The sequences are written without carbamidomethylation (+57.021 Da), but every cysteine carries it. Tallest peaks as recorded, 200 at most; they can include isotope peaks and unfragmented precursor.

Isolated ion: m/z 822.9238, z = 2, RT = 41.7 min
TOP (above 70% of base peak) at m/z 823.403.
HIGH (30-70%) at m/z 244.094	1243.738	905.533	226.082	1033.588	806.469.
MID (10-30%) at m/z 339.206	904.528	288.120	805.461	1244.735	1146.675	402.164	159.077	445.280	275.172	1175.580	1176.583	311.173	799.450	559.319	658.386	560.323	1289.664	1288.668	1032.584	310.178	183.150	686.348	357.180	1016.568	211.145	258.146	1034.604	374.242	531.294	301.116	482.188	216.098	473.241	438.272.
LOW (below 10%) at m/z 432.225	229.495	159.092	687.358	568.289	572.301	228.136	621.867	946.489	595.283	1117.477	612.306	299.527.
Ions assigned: [(310.178, "y2 +YK"), (473.241, "y3 +Y"), (572.301, "y4 +V"), (686.348, "y5 +N"), (799.450, "y6 +I"), (946.489, "y7 +F"), (1175.580, "y9 +DN"), (1288.668, "y10 +L"), (244.094, "b2 +EN"), (357.180, "b3 +I"), (226.082, "b2-H2O"), (216.098, "a2"), (1176.583, "y9 M+1"), (1289.664, "y10 M+1")]
Hits:
  ENILDNFINVYYK | 0.99
Chemical formula: C77H113N17O23
Error: +8.2 ppm
Backbone bonds with an ion: 9 of 12
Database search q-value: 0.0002
Residues whose order the peaks leave open: E1-N2, D5-N6, Y12-K13

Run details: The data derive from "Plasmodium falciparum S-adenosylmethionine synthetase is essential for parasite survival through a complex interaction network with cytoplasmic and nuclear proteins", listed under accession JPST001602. Experimental condition: organism: Plasmodium falciparum; strain: NF54; extract: streptavidin pull-down of biotinylated proteins; method: nanoLC-MS/MS Orbitrap Exploris 480 DDA positive mode. Protein digestion was performed with trypsin. Peptides were fragmented with HCD.